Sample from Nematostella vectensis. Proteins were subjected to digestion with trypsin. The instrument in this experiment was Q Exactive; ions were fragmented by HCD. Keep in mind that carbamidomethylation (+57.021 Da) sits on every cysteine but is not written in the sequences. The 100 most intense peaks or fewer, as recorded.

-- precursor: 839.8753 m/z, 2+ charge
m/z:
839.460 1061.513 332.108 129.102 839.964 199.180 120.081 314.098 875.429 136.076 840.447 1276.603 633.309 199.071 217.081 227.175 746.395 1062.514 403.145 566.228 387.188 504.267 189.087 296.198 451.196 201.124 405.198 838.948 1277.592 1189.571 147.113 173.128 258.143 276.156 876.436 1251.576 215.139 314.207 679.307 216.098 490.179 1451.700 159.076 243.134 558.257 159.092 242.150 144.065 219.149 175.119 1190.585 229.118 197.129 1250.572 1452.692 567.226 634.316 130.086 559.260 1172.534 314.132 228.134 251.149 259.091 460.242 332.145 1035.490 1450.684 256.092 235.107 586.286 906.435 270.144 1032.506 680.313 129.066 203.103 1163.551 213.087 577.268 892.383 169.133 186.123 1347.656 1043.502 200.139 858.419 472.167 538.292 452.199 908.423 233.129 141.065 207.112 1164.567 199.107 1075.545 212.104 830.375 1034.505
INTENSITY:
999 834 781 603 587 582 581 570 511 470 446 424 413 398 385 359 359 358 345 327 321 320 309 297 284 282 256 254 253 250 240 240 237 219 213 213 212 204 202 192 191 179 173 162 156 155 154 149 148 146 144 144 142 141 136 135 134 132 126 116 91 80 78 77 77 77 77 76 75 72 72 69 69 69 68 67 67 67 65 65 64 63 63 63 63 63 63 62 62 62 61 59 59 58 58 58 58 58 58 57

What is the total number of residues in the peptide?
The peptide has 14 residues.

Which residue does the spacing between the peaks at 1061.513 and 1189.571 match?
Peak-to-peak difference 128.058; matches glutamine (Q), residue mass 128.059.

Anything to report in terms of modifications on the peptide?
No, none to report.

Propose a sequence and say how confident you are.
DTDASQWEIEVEEK (99%)

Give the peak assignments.
y(8) (1061.513), b(3) (332.108), y(1)-H2O (129.102), b(3)-H2O (314.098), y(7) (875.429), y(10) (1276.603), y(5) (633.309), b(2)-H2O (199.071), b(2) (217.081), y(6) (746.395), y(8) 13C (1062.514), b(4) (403.145), y(3)-H2O (387.188), y(4) (504.267), a(2) (189.087), internal EV-CO (201.124), y(3) (405.198), y(9) (1189.571), y(1) (147.113), y(2)-H2O (258.143), y(2) (276.156), y(7) 13C (876.436), internal EI-CO (215.139), internal SQ (216.098), b(5) (490.179), internal AS (159.076), internal EI (243.134), internal WEIE (558.257), imm(W) (159.092), y(9) 13C (1190.585), internal EV (229.118), y(5) 13C (634.316), y(1)-NH3 (130.086), internal EE (259.091), y(9)-H2O++ (586.286), y(8)-H2O (1043.502), b(5)-H2O (472.167), internal AS-H2O (141.065)

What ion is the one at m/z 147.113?
At m/z 147.113: y(1), corresponding to the last residue (K), charge 1+.

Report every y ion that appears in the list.
y1, y2, y3, y4, y5, y6, y7, y8, y9 and y10.